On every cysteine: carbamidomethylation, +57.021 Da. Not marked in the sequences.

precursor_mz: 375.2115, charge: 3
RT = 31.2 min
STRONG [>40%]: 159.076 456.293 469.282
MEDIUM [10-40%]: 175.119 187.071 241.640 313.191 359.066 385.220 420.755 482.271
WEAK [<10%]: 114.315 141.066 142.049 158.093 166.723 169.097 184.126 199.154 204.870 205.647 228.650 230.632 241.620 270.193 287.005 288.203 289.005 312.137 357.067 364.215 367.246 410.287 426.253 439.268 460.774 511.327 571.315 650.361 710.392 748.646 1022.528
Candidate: DAPLRDPALR
ID confidence: 0.99
Chemical formula: C48H82N16O15
Monoisotopic mass: 1122.6146 Da
Precursor mass error: -1.7 ppm
Intensity explained: 81%
Protein: Progranulin (GRN, P28799)
Protein positions: 581-590
Protein's organism: Homo sapiens
Observed mass: 1122.613 Da
Order taken from the database: D1-A2, P7-A8
Marked peaks: 158.093 y1-NH3 | 159.076 a2 | 169.097 internal AP | 175.119 y1 | 187.071 b2 | 228.650 y4++ | 270.193 y2-H2O | 288.203 y2 | 313.191 y8+++ | 364.215 y6++ | 367.246 internal PLR | 385.220 internal LRD | 420.755 y7++ | 439.268 y4-NH3 | 456.293 y4 | 460.774 y8-NH3++ | 469.282 y8++ | 482.271 internal PLRD | 571.315 y5 | 650.361 internal PLRDPA | 710.392 y6-NH3

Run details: Origin (species): Homo sapiens. The technique used to fragment the peptides was HCD.